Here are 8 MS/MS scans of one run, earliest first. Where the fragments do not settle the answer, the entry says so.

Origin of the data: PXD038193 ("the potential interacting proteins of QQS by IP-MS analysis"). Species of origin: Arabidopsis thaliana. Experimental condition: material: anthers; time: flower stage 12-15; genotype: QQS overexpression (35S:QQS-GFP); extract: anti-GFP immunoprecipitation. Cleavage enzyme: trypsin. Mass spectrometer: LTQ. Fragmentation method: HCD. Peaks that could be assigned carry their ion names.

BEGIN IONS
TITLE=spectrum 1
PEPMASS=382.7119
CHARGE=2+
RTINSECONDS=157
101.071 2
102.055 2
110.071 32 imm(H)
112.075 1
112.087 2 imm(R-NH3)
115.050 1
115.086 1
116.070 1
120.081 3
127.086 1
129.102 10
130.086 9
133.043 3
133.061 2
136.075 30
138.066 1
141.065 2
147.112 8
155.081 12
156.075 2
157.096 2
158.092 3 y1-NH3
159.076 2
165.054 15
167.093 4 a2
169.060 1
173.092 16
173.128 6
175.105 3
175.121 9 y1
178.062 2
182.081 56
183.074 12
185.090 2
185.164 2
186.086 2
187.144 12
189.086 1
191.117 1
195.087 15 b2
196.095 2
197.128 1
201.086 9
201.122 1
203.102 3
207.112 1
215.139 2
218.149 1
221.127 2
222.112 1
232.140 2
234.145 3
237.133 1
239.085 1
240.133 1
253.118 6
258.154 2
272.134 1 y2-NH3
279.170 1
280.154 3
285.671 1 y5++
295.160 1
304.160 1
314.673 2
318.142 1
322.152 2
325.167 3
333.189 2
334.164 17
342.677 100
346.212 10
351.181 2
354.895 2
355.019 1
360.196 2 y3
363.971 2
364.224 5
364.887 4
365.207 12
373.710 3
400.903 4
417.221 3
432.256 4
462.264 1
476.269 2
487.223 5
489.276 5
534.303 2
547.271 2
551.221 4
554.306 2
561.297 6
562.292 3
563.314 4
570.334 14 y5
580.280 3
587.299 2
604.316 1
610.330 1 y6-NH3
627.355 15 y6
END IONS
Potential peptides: {"HGPLANR": "55%"}

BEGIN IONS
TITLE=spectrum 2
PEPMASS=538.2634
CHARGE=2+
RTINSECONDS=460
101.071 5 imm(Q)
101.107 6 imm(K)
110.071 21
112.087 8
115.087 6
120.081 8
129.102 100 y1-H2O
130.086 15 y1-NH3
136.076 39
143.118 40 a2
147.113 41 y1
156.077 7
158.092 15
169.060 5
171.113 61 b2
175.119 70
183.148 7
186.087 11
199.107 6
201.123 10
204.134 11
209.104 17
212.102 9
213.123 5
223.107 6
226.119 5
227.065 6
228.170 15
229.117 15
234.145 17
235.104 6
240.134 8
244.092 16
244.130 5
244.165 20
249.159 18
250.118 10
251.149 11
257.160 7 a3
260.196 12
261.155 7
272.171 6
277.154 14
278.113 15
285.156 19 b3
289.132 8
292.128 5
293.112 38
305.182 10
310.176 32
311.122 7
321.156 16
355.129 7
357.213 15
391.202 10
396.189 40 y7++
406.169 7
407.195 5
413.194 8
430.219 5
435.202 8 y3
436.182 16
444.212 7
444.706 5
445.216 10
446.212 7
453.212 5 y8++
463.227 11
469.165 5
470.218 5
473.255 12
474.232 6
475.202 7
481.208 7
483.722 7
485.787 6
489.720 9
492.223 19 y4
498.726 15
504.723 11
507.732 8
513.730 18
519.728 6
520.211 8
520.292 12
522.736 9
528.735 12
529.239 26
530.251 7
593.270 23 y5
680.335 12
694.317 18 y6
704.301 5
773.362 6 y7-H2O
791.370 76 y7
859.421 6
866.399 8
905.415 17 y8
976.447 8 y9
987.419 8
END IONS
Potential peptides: {"VANPTTGC[Carbamidomethyl]QK": "99%"}
Monoisotopic mass: 1074.5128 Da | Matched intensity: 36% | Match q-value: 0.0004

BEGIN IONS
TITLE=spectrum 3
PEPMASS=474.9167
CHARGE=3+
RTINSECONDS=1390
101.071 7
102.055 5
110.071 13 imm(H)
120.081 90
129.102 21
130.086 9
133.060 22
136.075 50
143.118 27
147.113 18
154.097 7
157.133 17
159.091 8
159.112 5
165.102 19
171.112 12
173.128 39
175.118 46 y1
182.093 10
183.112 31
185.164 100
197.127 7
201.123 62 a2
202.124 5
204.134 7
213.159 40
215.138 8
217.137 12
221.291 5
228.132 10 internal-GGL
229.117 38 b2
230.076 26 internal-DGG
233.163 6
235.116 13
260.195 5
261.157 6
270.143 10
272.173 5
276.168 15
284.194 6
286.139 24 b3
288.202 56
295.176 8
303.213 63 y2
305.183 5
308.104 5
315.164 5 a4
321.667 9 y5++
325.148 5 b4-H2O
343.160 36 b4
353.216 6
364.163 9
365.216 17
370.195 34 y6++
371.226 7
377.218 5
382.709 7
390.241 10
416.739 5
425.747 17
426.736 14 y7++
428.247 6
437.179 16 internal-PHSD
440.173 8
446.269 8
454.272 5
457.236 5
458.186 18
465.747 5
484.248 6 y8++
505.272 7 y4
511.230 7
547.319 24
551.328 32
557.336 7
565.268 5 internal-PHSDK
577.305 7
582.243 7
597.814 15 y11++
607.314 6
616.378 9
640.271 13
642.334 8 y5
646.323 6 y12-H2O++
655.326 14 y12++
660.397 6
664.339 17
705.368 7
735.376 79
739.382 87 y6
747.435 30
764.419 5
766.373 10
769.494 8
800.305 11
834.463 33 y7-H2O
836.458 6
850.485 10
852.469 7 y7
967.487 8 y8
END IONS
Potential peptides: {"LDGGLDIPHSDKR": "99%"}
Monoisotopic mass: 1421.7263 Da | Matched intensity: 34% | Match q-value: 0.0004

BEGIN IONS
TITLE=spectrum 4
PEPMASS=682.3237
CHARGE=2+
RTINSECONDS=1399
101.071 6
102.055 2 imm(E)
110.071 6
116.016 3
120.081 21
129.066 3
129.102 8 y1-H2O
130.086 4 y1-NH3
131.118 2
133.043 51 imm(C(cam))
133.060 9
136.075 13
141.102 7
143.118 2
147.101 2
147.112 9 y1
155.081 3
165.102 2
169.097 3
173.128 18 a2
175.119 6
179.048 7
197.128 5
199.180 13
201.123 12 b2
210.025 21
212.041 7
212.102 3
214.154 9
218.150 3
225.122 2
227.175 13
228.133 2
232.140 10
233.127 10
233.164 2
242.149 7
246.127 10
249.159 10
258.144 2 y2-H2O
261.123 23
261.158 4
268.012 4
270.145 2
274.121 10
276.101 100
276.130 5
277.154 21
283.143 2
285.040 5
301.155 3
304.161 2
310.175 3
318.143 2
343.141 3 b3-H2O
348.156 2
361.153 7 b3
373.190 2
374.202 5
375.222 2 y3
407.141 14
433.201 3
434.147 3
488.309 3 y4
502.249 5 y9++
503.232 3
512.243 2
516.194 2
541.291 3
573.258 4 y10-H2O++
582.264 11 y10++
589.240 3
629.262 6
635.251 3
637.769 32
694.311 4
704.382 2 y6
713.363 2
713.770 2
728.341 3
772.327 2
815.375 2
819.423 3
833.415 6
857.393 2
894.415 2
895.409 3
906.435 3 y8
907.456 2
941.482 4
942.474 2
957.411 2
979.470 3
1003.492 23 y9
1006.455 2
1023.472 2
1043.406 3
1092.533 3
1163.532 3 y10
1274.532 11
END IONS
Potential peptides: {"SLC[Carbamidomethyl]PSDTDLVEK": "99%"}
Monoisotopic mass: 1362.6337 Da | Matched intensity: 24% | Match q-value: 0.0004

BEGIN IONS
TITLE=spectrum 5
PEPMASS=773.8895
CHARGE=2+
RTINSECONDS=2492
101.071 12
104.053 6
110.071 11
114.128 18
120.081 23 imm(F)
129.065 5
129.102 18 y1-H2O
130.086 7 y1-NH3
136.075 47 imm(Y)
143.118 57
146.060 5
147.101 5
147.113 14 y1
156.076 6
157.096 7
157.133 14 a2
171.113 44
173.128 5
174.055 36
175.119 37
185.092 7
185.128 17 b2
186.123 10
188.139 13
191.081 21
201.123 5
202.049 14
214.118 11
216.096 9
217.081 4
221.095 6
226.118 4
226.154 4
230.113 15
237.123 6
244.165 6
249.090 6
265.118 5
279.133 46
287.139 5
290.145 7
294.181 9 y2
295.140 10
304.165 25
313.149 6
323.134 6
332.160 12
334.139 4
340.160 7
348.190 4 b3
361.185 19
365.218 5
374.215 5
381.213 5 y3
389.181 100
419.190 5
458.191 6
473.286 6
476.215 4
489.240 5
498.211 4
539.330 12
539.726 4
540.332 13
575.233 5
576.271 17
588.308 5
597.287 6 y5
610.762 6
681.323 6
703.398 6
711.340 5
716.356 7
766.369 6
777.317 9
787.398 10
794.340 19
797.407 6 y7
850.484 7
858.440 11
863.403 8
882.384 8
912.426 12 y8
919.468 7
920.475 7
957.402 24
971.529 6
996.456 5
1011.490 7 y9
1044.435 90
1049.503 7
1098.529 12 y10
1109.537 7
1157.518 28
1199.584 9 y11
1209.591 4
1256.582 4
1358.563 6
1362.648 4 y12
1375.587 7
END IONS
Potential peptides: {"LAYTSVDSLSESFK": "98%"}
Monoisotopic mass: 1545.7563 Da | Matched intensity: 17% | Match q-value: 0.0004

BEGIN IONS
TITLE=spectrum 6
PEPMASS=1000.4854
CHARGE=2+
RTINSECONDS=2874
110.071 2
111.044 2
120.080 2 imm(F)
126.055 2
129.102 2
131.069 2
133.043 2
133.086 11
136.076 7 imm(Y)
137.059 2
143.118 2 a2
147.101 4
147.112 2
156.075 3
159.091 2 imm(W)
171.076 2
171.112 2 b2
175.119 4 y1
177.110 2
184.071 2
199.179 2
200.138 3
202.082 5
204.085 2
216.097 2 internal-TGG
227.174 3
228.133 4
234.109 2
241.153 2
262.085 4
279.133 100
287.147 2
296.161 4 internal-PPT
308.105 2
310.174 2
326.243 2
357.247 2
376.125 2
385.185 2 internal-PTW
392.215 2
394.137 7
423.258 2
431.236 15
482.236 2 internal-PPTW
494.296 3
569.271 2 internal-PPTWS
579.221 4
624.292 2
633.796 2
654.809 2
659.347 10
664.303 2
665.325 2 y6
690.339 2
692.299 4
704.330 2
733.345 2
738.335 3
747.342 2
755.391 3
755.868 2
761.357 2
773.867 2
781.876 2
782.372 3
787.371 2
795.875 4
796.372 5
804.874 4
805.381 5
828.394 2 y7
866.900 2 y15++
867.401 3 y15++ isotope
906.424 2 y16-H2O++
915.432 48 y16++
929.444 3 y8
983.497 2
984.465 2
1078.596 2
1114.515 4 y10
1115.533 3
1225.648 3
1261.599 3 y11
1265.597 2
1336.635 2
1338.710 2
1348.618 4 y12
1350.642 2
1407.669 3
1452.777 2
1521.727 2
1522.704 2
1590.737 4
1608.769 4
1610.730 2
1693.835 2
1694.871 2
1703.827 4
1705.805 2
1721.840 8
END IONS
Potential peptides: {"VAPPTWSFGQTYTGGQFR": "99%"}
Monoisotopic mass: 1998.9588 Da | Matched intensity: 23% | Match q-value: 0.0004

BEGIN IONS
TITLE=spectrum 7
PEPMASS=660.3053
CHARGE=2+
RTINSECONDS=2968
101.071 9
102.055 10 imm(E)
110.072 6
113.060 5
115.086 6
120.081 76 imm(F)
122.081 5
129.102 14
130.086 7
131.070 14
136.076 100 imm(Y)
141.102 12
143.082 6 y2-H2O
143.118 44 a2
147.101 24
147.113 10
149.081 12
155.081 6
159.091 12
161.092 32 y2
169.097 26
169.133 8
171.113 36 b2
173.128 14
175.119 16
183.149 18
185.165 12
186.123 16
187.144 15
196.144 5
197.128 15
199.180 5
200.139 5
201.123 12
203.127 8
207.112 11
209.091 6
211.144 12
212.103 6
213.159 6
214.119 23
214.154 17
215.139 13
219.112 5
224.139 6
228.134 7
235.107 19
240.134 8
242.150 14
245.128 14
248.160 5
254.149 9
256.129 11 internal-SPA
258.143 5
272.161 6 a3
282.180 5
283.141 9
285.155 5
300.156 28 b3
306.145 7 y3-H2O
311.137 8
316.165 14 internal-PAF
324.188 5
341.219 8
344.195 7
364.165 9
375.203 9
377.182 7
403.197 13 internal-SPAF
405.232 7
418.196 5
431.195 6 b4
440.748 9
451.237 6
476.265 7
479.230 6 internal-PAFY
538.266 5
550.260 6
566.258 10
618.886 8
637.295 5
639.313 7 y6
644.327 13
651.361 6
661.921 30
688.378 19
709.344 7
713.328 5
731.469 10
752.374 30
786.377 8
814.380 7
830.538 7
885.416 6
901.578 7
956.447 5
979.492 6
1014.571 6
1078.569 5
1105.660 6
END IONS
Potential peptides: {"GIEMYSPAFYAA": "55%"}

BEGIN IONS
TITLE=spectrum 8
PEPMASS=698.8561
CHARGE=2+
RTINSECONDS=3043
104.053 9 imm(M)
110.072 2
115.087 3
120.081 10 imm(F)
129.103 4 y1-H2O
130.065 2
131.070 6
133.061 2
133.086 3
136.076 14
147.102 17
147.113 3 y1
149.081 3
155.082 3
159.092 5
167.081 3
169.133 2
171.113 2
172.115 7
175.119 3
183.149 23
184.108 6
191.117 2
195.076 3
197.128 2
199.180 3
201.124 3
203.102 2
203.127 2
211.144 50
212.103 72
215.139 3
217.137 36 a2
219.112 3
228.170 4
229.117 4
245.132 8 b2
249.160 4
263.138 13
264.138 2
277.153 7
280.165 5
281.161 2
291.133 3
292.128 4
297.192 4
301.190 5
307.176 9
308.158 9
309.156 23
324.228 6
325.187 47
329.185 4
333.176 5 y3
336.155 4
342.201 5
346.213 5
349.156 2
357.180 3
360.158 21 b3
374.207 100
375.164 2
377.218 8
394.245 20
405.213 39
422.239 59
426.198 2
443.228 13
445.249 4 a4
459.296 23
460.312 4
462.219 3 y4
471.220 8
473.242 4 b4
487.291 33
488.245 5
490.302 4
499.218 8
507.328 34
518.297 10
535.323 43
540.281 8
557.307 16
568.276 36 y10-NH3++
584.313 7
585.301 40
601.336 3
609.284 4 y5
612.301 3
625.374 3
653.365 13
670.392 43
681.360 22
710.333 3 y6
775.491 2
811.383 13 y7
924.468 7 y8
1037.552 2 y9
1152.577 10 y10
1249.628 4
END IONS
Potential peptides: {"MIDLITTFEGEK": "90%"}
Monoisotopic mass: 1395.6956 Da | Matched intensity: 15% | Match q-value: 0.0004